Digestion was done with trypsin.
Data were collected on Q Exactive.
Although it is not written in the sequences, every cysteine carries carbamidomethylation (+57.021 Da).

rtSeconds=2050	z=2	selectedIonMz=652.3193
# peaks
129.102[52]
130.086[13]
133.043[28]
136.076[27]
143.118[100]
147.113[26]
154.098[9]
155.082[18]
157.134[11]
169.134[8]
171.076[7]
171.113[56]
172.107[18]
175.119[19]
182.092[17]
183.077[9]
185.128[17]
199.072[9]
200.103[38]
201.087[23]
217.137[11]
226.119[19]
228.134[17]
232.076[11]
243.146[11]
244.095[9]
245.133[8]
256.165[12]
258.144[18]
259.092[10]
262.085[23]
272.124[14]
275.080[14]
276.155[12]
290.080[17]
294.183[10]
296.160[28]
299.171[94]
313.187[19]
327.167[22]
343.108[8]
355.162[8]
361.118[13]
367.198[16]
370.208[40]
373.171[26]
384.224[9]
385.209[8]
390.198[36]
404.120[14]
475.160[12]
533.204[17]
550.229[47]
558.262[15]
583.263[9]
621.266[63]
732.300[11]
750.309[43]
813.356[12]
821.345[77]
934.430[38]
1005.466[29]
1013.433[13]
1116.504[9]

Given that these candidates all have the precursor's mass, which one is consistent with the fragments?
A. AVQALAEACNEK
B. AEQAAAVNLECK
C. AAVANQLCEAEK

Choice A, AVQALAEACNEK. Compare the matched b and y ions: 12 for A, 2 for B and 3 for C.

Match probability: 0.99
Labelled peaks:
147.113  y1
276.155  y2
390.198  y3
550.229  y4
621.266  y5
750.309  y6
821.345  y7
934.430  y8
1005.466  y9
171.113  b2
299.171  b3
370.208  b4
129.102  y1-H2O
130.086  y1-NH3
258.144  y2-H2O
373.171  y3-NH3
533.204  y4-NH3
732.300  y6-H2O
1116.504  y10-NH3
558.262  y10-H2O++
143.118  a2
157.134  int. AL-CO
172.107  int. QA-CO
183.077  int. AE-H2O
185.128  int. AL
200.103  int. QA
201.087  int. AE
228.134  int. VQ
232.076  int. AC
244.095  int. NE
256.165  int. ALA
272.124  int. AEA
275.080  int. CN
313.187  int. QAL
384.224  int. QALA
385.209  int. ALAE
475.160  int. EACN
133.043  immonium C(cam)
Apparently also in the isolation window: CEAETEFTCR, 2+, precursor 651.76. Ions: y1 175.119, b2 290.080, b3 361.118, y4 583.263, y6 813.356, y8 1013.433